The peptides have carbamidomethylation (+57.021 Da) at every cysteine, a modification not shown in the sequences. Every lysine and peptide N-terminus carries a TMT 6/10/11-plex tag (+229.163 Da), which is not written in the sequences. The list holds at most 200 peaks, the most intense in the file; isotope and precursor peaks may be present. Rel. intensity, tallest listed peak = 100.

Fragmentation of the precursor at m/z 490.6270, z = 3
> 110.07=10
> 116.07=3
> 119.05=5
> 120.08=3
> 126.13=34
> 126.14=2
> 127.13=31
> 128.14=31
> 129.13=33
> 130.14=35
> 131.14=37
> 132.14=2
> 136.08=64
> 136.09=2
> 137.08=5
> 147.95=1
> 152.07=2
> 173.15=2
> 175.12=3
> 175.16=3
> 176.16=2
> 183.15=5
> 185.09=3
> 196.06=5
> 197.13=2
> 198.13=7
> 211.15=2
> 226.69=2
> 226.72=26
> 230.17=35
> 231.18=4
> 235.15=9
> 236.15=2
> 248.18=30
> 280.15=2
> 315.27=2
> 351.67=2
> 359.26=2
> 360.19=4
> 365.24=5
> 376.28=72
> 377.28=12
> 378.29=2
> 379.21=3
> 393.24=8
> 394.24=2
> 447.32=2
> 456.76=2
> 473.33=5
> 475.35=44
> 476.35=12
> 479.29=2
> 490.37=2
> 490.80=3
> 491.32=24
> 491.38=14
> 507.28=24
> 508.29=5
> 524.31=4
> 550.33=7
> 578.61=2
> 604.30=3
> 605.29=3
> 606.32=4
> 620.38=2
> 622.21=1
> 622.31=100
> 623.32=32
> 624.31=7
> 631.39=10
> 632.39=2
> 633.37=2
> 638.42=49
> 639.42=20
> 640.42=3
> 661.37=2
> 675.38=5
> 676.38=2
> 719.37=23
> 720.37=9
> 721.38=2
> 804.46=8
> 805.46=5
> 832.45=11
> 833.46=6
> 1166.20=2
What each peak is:
* 126.13 = reporter
* 127.13 = reporter
* 128.14 = reporter
* 129.13 = reporter
* 130.14 = reporter
* 131.14 = reporter
* 132.14 = reporter isotope
* 136.08 = immonium Y
* 137.08 = immonium Y isotope
* 183.15 = int. PI-CO
* 211.15 = int. PI
* 230.17 = tag ion
* 231.18 = tag ion isotope
* 359.26 = y1-NH3+
* 365.24 = a1+
* 376.28 = y1+
* 377.28 = y1+ isotope
* 378.29 = y1+ 2nd isotope
* 393.24 = b1+
* 394.24 = b1+ isotope
* 475.35 = y2+
* 476.35 = y2+ isotope
* 479.29 = a2+
* 507.28 = b2+
* 508.29 = b2+ isotope
* 604.30 = b3-H2O+
* 622.31 = b3+
* 623.32 = b3+ isotope
* 624.31 = b3+ 2nd isotope
* 638.42 = y3+
* 639.42 = y3+ isotope
* 640.42 = y3+ 2nd isotope
* 719.37 = b4+
* 720.37 = b4+ isotope
* 721.38 = b4+ 2nd isotope
* 804.46 = a5+
* 805.46 = a5+ isotope
* 832.45 = b5+
* 833.46 = b5+ isotope
Candidate: YNDPIYVK [firm, 99%]
PTMs: only the fixed ones
Chemical formula: C64[13C]8H110N12[15N]2O18
Mass error: +17.7 ppm
Matched intensity: 77%
Bonds covered: 7 of 7
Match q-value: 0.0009
Residues whose order the peaks leave open: none

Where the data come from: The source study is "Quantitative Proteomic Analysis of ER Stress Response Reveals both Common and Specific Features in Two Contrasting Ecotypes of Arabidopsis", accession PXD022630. The sample was prepared from Arabidopsis thaliana. The study compares the proteome response to endoplasmic reticulum stress, induced by tunicamycin, in seedlings of two Arabidopsis ecotypes (Col and Ler) differing in stress sensitivity, with a bzip28 bzip60 double mutant in the Col background as a further control. Untreated and treated seedlings were analysed in three biological replicates using TMT isobaric labelling, so each run holds a mix of conditions. Conditions of this sample: material: whole seedlings. The protease here was trypsin. Note that the data were acquired on Q Exactive with HCD fragmentation.